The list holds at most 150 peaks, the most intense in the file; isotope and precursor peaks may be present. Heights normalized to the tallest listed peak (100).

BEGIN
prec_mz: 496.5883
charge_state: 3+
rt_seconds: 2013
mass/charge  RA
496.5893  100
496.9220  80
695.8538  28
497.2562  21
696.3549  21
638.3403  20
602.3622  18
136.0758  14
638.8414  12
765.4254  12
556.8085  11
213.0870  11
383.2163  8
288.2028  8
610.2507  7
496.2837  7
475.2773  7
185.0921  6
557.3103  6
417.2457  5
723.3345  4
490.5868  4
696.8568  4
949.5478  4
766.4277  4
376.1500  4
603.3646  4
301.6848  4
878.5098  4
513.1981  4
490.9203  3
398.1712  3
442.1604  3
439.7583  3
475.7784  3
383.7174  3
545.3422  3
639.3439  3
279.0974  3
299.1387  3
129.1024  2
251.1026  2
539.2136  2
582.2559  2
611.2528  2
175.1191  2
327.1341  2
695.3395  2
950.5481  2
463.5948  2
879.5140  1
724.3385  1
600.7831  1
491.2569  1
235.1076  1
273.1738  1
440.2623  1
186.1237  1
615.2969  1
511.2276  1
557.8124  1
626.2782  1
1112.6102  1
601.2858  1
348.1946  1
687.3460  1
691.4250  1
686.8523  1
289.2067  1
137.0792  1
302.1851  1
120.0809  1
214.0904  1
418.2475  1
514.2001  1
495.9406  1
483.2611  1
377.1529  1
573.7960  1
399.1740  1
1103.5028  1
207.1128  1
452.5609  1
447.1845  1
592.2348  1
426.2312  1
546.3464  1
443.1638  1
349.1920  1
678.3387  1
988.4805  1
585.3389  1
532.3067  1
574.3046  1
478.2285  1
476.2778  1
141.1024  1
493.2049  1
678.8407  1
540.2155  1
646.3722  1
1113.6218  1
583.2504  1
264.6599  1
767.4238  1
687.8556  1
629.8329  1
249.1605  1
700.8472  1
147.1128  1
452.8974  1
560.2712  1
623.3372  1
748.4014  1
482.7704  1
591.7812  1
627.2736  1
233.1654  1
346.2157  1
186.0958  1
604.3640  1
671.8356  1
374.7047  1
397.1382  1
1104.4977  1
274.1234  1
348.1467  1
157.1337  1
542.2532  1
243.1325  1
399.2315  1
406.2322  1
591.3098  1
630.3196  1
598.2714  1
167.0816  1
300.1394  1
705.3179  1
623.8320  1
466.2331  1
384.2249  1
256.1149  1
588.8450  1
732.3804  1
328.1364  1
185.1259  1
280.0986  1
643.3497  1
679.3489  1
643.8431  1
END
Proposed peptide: PDYYALYGKEIR [confident, 99%]
Formula: C70H102N16O20; Precursor error: -1.7 ppm; Backbone bonds with an ion: 11 of 11; Precursor neutral mass: 1486.743 Da
Ions assigned:
136.0758: imm(Y)
137.0792: imm(Y) isotope
175.1191: y(1)
185.0921: a(2)
186.0958: a(2) isotope
186.1237: internal-GK
207.1128: internal-YA-CO
213.0870: b(2)
214.0904: b(2) isotope
235.1076: internal-YA
243.1325: internal-EI
251.1026: internal-DY-CO
264.6599: y(4)-NH3++
273.1738: y(4)++
279.0974: internal-DY
280.0986: internal-DY isotope
288.2028: y(2)
289.2067: y(2) isotope
299.1387: internal-YY-CO
300.1394: internal-YY-CO isotope
301.6848: y(5)++
302.1851: y(5)++ isotope
327.1341: internal-YY
328.1364: internal-YY isotope
348.1946: internal-YAL
374.7047: y(6)-NH3++
376.1500: b(3)
377.1529: b(3) isotope
383.2163: y(6)++
383.7174: y(6)++ isotope
398.1712: internal-YYA
399.1740: internal-YYA isotope
399.2315: y(3)-H2O
417.2457: y(3)
418.2475: y(3) isotope
439.7583: y(7)++
440.2623: y(7)++ isotope
442.1604: internal-DYY
443.1638: internal-DYY isotope
475.2773: y(8)++
475.7784: y(8)++ isotope
476.2778: y(8)++ 2nd isotope
478.2285: internal-YGKE
490.5868: p-H2O+++
490.9203: p-H2O+++ isotope
491.2569: p-H2O+++ 2nd isotope
496.5893: p+++
496.9220: p+++ isotope
497.2562: p+++ 2nd isotope
513.1981: internal-DYYA
514.2001: internal-DYYA isotope
539.2136: b(4)
540.2155: b(4) isotope
545.3422: y(4)
546.3464: y(4) isotope
556.8085: y(9)++
557.3103: y(9)++ isotope
557.8124: y(9)++ 2nd isotope
582.2559: a(5)
585.3389: y(5)-NH3
591.7812: b(10)-H2O++
592.2348: b(5)-H2O
600.7831: b(10)++
601.2858: b(10)++ isotope
602.3622: y(5)
603.3646: y(5) isotope
604.3640: y(5) 2nd isotope
610.2507: b(5)
611.2528: b(5) isotope
629.8329: y(10)-NH3++
638.3403: y(10)++
638.8414: y(10)++ isotope
639.3439: y(10)++ 2nd isotope
686.8523: y(11)-H2O++
687.3460: y(11)-NH3++
695.3395: a(6)
695.8538: y(11)++
696.3549: y(11)++ isotope
696.8568: y(11)++ 2nd isotope
705.3179: b(6)-H2O
723.3345: b(6)
724.3385: b(6) isotope
748.4014: y(6)-NH3
765.4254: y(6)
766.4277: y(6) isotope
878.5098: y(7)
879.5140: y(7) isotope
949.5478: y(8)
950.5481: y(8) isotope
1112.6102: y(9)
1113.6218: y(9) isotope

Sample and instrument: The sample: run type: standard. Precursor fragmentation: HCD. Origin: chemical peptide synthesis.